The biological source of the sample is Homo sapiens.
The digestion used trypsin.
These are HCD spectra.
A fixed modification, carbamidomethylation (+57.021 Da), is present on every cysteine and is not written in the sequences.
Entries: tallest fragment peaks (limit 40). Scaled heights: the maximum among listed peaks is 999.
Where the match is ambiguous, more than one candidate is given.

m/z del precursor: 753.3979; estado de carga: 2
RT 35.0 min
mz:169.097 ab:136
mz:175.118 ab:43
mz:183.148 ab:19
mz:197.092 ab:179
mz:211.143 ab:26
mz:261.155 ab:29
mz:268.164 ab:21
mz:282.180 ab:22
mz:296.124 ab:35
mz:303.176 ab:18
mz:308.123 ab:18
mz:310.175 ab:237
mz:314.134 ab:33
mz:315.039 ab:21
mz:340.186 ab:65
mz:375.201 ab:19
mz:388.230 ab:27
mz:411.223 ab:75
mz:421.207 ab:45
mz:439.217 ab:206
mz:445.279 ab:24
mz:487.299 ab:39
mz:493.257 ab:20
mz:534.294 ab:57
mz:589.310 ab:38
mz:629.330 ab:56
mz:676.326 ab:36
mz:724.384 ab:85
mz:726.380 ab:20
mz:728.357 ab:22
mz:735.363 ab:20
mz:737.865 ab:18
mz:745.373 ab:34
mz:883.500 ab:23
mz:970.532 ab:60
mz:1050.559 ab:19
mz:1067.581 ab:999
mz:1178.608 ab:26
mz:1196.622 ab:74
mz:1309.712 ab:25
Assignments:
mz,ion
169.097,a2
175.118,y1
183.148,internal PL-CO
197.092,b2
211.143,internal PL
268.164,internal PAV
282.180,a3
296.124,internal EPS-H2O
310.175,b3
314.134,internal EPS
340.186,internal PLE
388.230,y4
411.223,a4
421.207,b4-H2O
439.217,b4
487.299,y5
534.294,y11^2+
883.500,y9
970.532,y10
1050.559,y11-NH3
1067.581,y11
1178.608,y12-H2O
1196.622,y12
1309.712,y13
Best hit: [+42.0106]-GPLEPSEPAVVAAAR
ID confidence: firm, 99%
Share of listed intensity explained: 84%
Bond coverage: 8 of 14
Protein's organism: Homo sapiens